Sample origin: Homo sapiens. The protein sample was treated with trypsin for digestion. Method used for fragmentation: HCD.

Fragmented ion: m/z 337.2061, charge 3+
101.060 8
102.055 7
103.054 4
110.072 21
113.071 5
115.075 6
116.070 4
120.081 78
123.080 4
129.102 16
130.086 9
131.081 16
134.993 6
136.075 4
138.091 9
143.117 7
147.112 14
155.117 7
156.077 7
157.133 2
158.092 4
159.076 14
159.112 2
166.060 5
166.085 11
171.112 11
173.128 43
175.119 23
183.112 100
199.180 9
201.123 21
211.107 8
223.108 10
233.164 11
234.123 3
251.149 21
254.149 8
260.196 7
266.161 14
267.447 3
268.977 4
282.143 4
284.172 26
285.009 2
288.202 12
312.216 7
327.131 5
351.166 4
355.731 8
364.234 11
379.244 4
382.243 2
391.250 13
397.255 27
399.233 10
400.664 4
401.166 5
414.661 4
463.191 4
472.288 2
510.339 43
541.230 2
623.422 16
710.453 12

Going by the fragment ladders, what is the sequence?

The neutral mass is 1008.596 Da for the 3+ precursor at m/z 337.2061.

In the y series, reading runs from the C-terminus and begins at water plus a proton (19.018):
y1 147.112: +128.094 = K
y2 284.172: +137.060 = H
y3 397.255: +113.083 = L/I
y4 510.339: +113.084 = L/I
y5 623.422: +113.083 = L/I
y6 710.453: +87.031 = S
From the final y ion to the full peptide (MH+): 299.15 = possibly L/I + W (order not shown)

From these steps alone: <gap 299.15>SLLLHK. Any L could be I.

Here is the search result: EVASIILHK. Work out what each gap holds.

- EVA: calculated 299.148, observed 299.15
The peptide's calculated mass is 1008.597 Da.

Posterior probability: 99%
Fragment annotation: a1+ at 102.055 | imm. H at 110.072 | y1-H2O+ at 129.102 | y1-NH3+ at 130.086 | y1+ at 147.112 | a2+ at 201.123 | b2-H2O+ at 211.107 | y2-H2O+ at 266.161 | b3-H2O+ at 282.143 | y2+ at 284.172 | y5++ at 312.216 | y6++ at 355.731 | ILH internal at 364.234 | y3-H2O+ at 379.244 | y7-H2O++ at 382.243 | y7++ at 391.250 | y3+ at 397.255 | y4+ at 510.339 | y5+ at 623.422 | y6+ at 710.453